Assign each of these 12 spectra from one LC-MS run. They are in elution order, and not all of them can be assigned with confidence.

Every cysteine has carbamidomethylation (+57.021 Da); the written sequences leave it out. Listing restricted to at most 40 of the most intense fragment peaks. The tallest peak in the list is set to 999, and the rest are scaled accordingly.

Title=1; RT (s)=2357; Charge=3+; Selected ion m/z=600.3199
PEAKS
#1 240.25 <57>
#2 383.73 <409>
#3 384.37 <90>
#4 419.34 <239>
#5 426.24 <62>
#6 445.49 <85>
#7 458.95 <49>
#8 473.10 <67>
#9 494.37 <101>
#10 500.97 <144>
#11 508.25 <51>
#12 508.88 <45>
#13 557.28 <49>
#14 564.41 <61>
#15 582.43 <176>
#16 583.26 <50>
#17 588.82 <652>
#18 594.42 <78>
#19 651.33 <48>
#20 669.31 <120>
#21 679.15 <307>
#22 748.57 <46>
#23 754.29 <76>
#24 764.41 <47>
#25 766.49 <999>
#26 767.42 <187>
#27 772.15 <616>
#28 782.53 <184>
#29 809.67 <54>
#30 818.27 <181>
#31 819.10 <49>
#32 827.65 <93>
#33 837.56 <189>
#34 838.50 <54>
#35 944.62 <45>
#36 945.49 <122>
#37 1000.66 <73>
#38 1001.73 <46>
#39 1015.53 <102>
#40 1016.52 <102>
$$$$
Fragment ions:
| m/z | ion |
|---|---|
| 240.25 | b2-NH3 |
| 383.73 | y7²⁺ |
| 419.34 | y8²⁺ |
| 426.24 | b4-NH3 |
| 445.49 | y4 |
| 500.97 | y9²⁺ |
| 564.41 | y5-H2O |
| 582.43 | y5 |
| 583.26 | y5 isotope |
| 594.42 | p-H2O³⁺ |
| 679.15 | y13²⁺ |
| 748.57 | y7-H2O |
| 766.49 | y7 |
| 767.42 | y7 isotope |
| 772.15 | y15²⁺ |
| 782.53 | b8-NH3 |
| 818.27 | b16-H2O²⁺ |
| 837.56 | y8 |
| 838.50 | y8 isotope |
| 944.62 | b9-H2O |
| 1000.66 | y9 |
| 1001.73 | y9 isotope |
| 1015.53 | b10-H2O |
Call: QKGEGVSLYAPSHGLQK
Certainty: 99%
Other candidates: n/a
Bond coverage: 7 of 16
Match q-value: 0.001

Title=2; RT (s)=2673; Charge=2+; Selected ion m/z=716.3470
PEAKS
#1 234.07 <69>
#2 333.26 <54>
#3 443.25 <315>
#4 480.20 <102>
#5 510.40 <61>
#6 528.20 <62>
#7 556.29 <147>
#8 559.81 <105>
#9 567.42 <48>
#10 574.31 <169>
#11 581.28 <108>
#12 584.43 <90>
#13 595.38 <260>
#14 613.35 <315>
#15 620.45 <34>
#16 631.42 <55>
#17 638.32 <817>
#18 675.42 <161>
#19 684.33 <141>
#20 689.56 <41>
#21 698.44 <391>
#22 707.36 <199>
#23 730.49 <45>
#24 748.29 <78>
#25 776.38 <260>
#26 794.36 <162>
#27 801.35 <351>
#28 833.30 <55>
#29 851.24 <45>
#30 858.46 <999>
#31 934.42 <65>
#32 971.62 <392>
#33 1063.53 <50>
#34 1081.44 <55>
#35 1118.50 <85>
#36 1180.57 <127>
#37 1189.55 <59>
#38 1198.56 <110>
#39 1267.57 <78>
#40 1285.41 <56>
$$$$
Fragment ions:
| m/z | ion |
|---|---|
| 234.07 | y2 |
| 333.26 | y3 |
| 443.25 | b4-H2O |
| 480.20 | y4 |
| 556.29 | b5-H2O |
| 559.81 | y10²⁺ |
| 574.31 | b5 |
| 581.28 | y5 |
| 595.38 | y11²⁺ |
| 613.35 | b6-H2O |
| 631.42 | b6 |
| 638.32 | y6 |
| 707.36 | p-H2O²⁺ |
| 776.38 | b7-H2O |
| 794.36 | b7 |
| 801.35 | y7 |
| 833.30 | b8-H2O |
| 851.24 | b8 |
| 858.46 | y8 |
| 934.42 | b9-H2O |
| 971.62 | y9 |
| 1081.44 | b10-H2O |
| 1118.50 | y10 |
| 1180.57 | b11-H2O |
| 1189.55 | y11 |
| 1198.56 | b11 |
| 1267.57 | b12-H2O |
Call: ELAM(+15.99)LGYGTM(+15.99)VSK
Certainty: 99%
Other candidates: n/a
Bond coverage: 10 of 12
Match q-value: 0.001

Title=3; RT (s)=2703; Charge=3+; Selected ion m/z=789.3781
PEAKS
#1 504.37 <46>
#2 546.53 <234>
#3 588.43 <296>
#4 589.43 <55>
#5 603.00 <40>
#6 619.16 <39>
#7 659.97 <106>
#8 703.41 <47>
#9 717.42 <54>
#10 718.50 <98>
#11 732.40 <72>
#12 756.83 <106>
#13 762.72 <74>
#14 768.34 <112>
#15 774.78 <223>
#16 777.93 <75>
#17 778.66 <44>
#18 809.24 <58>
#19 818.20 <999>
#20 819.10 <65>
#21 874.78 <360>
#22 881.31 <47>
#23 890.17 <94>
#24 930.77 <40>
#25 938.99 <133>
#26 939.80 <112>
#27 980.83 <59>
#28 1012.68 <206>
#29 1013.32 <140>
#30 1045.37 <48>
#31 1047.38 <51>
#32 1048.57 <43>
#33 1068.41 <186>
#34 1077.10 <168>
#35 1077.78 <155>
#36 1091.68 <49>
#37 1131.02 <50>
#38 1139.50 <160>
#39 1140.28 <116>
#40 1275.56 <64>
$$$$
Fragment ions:
| m/z | ion |
|---|---|
| 546.53 | y10²⁺ |
| 588.43 | y6 |
| 589.43 | y6 isotope |
| 603.00 | y11²⁺ |
| 619.16 | b5 |
| 659.97 | y12²⁺ |
| 703.41 | y7 |
| 717.42 | y13²⁺ |
| 718.50 | y19³⁺ |
| 732.40 | b6 |
| 756.83 | y20³⁺ |
| 768.34 | b13²⁺ |
| 774.78 | y14²⁺ |
| 818.20 | y15²⁺ |
| 874.78 | y16²⁺ |
| 890.17 | b15²⁺ |
| 1012.68 | y18²⁺ |
| 1077.10 | y19²⁺ |
| 1091.68 | y10 |
| 1275.56 | b11 |
Call: VNEM(+15.99)EISNDNLPYKDPSGSIK
Certainty: 99%
Other candidates: n/a
Bond coverage: 13 of 20
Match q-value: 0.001

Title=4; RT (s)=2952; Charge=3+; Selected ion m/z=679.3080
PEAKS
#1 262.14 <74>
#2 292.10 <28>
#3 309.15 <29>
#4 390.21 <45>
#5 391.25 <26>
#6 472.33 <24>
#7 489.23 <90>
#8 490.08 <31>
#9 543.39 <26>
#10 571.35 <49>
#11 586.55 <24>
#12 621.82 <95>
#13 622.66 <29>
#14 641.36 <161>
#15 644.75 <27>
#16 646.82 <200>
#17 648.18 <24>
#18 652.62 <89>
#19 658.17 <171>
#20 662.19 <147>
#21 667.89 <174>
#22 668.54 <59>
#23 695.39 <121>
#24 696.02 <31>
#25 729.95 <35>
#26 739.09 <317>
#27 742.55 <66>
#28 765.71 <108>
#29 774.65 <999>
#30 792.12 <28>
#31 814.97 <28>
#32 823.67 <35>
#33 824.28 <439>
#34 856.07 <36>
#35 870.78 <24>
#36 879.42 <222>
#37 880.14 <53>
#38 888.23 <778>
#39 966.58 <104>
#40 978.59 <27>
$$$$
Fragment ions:
| m/z | ion |
|---|---|
| 262.14 | b2 |
| 390.21 | b3 |
| 489.23 | b4 |
| 490.08 | b4 isotope |
| 571.35 | y9²⁺ |
| 621.82 | y10²⁺ |
| 695.39 | y11²⁺ |
| 739.09 | y12²⁺ |
| 765.71 | y13-H2O²⁺ or y13-NH3²⁺ |
| 774.65 | y13²⁺ |
| 824.28 | b14²⁺ or y14²⁺ |
| 888.23 | y15²⁺ |
| 978.59 | y8 |
Call: NM(+15.99)QVASFTYSHM(+15.99)MSLTR
Certainty: 60%
Other candidates: NM(+15.99)QVASFTYSHMM(+15.99)SLTR, probability 40%

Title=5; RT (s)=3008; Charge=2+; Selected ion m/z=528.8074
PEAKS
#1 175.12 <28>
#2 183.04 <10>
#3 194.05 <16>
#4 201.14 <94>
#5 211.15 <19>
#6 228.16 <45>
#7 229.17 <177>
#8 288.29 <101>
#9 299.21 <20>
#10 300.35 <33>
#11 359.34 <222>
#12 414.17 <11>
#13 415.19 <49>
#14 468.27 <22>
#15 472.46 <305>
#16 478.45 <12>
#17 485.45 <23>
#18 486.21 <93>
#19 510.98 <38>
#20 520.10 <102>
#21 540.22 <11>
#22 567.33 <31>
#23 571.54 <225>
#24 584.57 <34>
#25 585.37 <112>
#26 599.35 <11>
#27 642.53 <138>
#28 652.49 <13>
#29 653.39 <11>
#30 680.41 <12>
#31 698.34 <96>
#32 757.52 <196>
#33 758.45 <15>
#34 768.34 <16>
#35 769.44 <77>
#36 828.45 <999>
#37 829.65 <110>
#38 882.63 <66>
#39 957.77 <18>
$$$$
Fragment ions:
| m/z | ion |
|---|---|
| 175.12 | y1 |
| 201.14 | a2 |
| 228.16 | y2-H2O |
| 229.17 | b2 |
| 300.35 | b3 |
| 359.34 | y3 |
| 415.19 | y8²⁺ |
| 468.27 | b5-H2O |
| 486.21 | b5 |
| 520.10 | p-H2O²⁺ |
| 571.54 | y5 |
| 599.35 | b6 |
| 698.34 | b7 |
| 757.52 | y7 |
| 758.45 | y7 isotope |
| 828.45 | y8 |
| 882.63 | b9 |
Call: VEAGELVIAR
Certainty: 98%
Other candidates: n/a
Bond coverage: 6 of 9
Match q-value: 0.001

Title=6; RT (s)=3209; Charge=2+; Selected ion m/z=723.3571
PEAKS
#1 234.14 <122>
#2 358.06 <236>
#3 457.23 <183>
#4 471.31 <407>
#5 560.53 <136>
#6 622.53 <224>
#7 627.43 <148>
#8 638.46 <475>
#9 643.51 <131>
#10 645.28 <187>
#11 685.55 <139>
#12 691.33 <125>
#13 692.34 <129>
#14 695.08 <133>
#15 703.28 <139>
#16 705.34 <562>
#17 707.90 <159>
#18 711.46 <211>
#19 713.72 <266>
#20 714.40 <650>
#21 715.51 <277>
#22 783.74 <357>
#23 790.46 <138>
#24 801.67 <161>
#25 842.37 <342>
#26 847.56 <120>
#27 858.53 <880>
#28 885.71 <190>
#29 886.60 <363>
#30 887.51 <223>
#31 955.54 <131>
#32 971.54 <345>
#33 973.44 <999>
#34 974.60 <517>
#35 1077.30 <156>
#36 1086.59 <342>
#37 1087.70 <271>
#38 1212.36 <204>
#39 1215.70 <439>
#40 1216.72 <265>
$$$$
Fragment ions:
| m/z | ion |
|---|---|
| 234.14 | y2 |
| 457.23 | b4-H2O |
| 627.43 | b6-H2O |
| 638.46 | y6 |
| 645.28 | b6 |
| 714.40 | p-H2O²⁺ |
| 790.46 | b7-H2O |
| 801.67 | y7 |
| 847.56 | b8-H2O |
| 858.53 | y8 |
| 971.54 | y9 |
| 1212.36 | b11 |
Call: ELTMLGYGTM(+15.99)VSK
Certainty: 90%
Other candidates: n/a
Bond coverage: 5 of 12
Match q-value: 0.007

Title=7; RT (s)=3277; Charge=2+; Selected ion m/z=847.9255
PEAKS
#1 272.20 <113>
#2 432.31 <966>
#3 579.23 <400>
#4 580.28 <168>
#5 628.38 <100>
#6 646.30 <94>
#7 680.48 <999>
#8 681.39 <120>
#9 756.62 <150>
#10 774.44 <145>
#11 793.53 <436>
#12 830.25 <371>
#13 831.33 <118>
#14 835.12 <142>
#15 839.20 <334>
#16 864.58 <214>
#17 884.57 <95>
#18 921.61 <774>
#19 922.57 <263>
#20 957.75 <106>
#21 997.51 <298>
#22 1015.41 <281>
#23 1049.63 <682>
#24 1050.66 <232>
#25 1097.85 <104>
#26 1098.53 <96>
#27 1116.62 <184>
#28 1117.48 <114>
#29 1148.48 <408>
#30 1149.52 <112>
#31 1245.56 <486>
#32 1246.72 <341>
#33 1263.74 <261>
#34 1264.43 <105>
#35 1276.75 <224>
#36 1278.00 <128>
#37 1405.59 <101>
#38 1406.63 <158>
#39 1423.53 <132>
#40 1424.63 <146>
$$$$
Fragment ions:
| m/z | ion |
|---|---|
| 272.20 | y2 |
| 432.31 | y3 |
| 579.23 | y4 |
| 580.28 | y4 isotope |
| 628.38 | b6-H2O |
| 646.30 | b6 |
| 680.48 | y5 |
| 681.39 | y5 isotope |
| 774.44 | b7 |
| 793.53 | y6 |
| 839.20 | p-H2O²⁺ |
| 864.58 | y7 |
| 884.57 | b9-H2O |
| 921.61 | y8 |
| 922.57 | y8 isotope |
| 997.51 | b10-H2O |
| 1049.63 | y9 |
| 1050.66 | y9 isotope |
| 1116.62 | b11 |
| 1117.48 | b11 isotope |
| 1263.74 | b12 |
| 1276.75 | y11 |
Call: MSSIQVQGALTFCPR
Certainty: 99%
Other candidates: n/a
Bond coverage: 9 of 14
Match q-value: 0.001

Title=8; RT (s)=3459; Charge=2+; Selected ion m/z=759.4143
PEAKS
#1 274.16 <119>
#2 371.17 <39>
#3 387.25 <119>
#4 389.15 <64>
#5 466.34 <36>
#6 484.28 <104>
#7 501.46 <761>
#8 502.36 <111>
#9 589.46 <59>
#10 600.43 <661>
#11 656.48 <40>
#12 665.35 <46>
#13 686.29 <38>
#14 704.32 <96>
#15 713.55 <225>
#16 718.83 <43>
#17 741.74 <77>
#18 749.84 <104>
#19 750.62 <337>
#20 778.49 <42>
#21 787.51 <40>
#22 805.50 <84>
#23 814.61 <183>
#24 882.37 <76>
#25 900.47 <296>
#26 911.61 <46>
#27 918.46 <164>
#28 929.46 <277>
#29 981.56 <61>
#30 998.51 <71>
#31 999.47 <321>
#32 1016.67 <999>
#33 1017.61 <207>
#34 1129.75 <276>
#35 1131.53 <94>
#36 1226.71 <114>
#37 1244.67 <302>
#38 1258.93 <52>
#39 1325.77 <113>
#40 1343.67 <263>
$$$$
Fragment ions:
| m/z | ion |
|---|---|
| 274.16 | y2 |
| 371.17 | b4-H2O |
| 387.25 | y3 |
| 389.15 | b4 |
| 484.28 | b5-H2O or y4-NH3 |
| 501.46 | y4 |
| 589.46 | b6 |
| 600.43 | y5 |
| 656.48 | y12-H2O²⁺ |
| 665.35 | y12²⁺ |
| 686.29 | b7-H2O |
| 704.32 | b7 |
| 713.55 | y6 |
| 750.62 | p-H2O²⁺ |
| 787.51 | b8-H2O |
| 805.50 | b8 |
| 814.61 | y7 |
| 900.47 | b9-H2O |
| 911.61 | y8-H2O |
| 918.46 | b9 |
| 929.46 | y8 |
| 998.51 | y9-H2O |
| 999.47 | b10-H2O |
| 1016.67 | y9 |
| 1129.75 | y10 |
| 1131.53 | b11 |
| 1226.71 | b12-H2O |
| 1244.67 | b12 |
| 1258.93 | y11 |
| 1325.77 | b13-H2O |
| 1343.67 | b13 |
Call: TSAEISDTIVNIVR
Certainty: 99%
Other candidates: n/a
Bond coverage: 12 of 13
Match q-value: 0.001

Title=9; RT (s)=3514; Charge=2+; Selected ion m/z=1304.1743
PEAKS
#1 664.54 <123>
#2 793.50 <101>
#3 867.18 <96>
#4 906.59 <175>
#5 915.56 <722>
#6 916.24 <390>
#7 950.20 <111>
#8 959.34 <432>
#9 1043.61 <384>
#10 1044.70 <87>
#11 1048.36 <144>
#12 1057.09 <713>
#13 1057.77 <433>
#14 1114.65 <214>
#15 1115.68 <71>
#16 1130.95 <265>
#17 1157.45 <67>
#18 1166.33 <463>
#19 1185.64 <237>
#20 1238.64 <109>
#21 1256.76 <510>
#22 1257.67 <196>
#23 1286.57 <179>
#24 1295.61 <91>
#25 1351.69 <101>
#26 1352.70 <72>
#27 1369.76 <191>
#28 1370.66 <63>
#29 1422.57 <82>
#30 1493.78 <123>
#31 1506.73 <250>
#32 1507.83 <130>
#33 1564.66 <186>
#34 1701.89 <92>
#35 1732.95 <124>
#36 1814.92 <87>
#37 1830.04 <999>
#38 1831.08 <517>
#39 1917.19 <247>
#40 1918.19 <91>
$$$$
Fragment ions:
| m/z | ion |
|---|---|
| 664.54 | y6 |
| 793.50 | y7 |
| 867.18 | y16²⁺ |
| 906.59 | y8 |
| 915.56 | y17²⁺ |
| 950.20 | y18-H2O²⁺ |
| 959.34 | y18²⁺ |
| 1043.61 | y9 |
| 1044.70 | y9 isotope |
| 1057.09 | y20²⁺ |
| 1114.65 | y10 |
| 1115.68 | y10 isotope |
| 1130.95 | y21²⁺ |
| 1157.45 | y22-H2O²⁺ |
| 1166.33 | y22²⁺ |
| 1185.64 | y11 |
| 1238.64 | b11 |
| 1256.76 | y12 |
| 1257.67 | y12 isotope |
| 1351.69 | b12 |
| 1369.76 | y13 |
| 1370.66 | y13 isotope |
| 1493.78 | b14 |
| 1506.73 | y14 |
| 1507.83 | y14 isotope |
| 1701.89 | b16 |
| 1732.95 | y16 |
| 1814.92 | b17 |
| 1830.04 | y17 |
| 1831.08 | y17 isotope |
| 1917.19 | y18 |
| 1918.19 | y18 isotope |
Call: FEAFPVSPPEHIAAAHIETFAVAR
Certainty: 99%
Other candidates: n/a
Bond coverage: 15 of 23
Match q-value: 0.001

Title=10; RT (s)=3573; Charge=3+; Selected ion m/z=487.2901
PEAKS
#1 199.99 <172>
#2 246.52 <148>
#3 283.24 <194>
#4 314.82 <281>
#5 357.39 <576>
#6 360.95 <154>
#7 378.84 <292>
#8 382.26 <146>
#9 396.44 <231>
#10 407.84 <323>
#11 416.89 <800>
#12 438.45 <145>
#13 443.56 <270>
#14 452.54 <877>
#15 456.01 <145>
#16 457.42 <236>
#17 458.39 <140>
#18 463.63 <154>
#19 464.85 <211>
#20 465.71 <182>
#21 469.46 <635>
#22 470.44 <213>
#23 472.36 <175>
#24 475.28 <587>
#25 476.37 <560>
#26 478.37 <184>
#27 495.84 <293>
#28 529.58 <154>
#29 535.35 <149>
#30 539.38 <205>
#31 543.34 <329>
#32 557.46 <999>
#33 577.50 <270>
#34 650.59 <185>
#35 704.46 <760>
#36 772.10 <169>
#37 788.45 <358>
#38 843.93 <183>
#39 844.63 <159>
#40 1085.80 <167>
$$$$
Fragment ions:
| m/z | ion |
|---|---|
| 314.82 | b7²⁺ |
| 357.39 | y3 |
| 378.84 | b8²⁺ |
| 407.84 | y7-H2O²⁺ |
| 416.89 | y7²⁺ |
| 443.56 | b9-H2O²⁺ or y8-H2O²⁺ |
| 452.54 | y8²⁺ or b9²⁺ |
| 470.44 | y4 |
| 495.84 | b10²⁺ |
| 539.38 | b6-H2O or y5-H2O |
| 543.34 | b11-H2O²⁺ |
| 557.46 | y5 or b6 |
| 704.46 | y6 |
Call: LTSALAAQFSIPIK
Certainty: 90%
Other candidates: n/a
Bond coverage: 4 of 13
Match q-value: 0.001

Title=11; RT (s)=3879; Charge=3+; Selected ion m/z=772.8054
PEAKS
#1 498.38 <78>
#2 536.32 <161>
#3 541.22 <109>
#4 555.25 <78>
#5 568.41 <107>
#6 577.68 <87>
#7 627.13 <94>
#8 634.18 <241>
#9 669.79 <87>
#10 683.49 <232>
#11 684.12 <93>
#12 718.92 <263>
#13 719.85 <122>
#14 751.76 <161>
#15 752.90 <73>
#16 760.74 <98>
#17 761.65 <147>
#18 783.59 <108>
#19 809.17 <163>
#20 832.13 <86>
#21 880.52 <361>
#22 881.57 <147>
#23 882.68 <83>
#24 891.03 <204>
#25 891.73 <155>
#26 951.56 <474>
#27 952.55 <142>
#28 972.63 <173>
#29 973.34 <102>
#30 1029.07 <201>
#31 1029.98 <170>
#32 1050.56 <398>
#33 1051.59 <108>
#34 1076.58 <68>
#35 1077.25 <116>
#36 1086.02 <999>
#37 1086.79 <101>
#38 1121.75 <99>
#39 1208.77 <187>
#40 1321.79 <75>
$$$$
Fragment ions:
| m/z | ion |
|---|---|
| 498.38 | b10²⁺ |
| 536.32 | y4 |
| 568.41 | b6 |
| 634.18 | b13²⁺ |
| 683.49 | b14²⁺ |
| 718.92 | b15²⁺ |
| 783.59 | b8 or b16²⁺ |
| 880.52 | y7 |
| 881.57 | y7 isotope |
| 891.03 | b18²⁺ |
| 951.56 | y8 |
| 952.55 | y8 isotope |
| 1029.07 | b20²⁺ |
| 1050.56 | y9 |
| 1051.59 | y9 isotope |
| 1076.58 | b21-H2O²⁺ |
| 1086.02 | b21²⁺ |
| 1121.75 | y10 |
| 1208.77 | y11 |
| 1321.79 | y12 |
Call: AGVKVISKVLISAVAENTYLLK
Certainty: 50%
Other candidates: AGVKVISKVIISAVAENTYLLK, probability 50%

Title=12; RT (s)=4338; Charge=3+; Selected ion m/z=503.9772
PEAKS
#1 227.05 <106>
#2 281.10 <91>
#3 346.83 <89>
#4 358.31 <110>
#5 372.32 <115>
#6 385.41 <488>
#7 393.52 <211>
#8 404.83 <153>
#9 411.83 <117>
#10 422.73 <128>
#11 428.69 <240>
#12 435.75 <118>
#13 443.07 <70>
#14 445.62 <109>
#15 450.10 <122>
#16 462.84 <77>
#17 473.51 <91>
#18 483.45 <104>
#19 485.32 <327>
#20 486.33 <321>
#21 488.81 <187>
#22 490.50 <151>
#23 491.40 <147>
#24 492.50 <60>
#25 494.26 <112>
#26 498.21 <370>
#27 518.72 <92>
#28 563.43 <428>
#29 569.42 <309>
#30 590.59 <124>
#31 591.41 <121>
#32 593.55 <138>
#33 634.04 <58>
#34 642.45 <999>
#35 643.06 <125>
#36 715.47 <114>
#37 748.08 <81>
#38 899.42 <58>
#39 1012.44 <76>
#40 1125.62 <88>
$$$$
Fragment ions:
| m/z | ion |
|---|---|
| 227.05 | b2 |
| 385.41 | y3 |
| 435.75 | b9²⁺ |
| 563.43 | b12²⁺ |
| 569.42 | y5 |
| 642.45 | y13²⁺ |
| 1012.44 | b11 |
| 1125.62 | b12 |
Call: LLPVFGTAAAALPLR
Certainty: 90%
Other candidates: n/a
Bond coverage: 5 of 14
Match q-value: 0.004

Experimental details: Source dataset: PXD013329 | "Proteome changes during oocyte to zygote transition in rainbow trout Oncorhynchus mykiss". The sample derives from Oncorhynchus mykiss. Sample conditions: material: egg; extract: 1% SDS lysate, in-gel trypsin digest. The proteins underwent trypsin digestion. The peptide ions were fragmented by CID; the mass spectrometer was LTQ Orbitrap Elite. Fragments were measured at unit resolution, so match them within 0.5 m/z.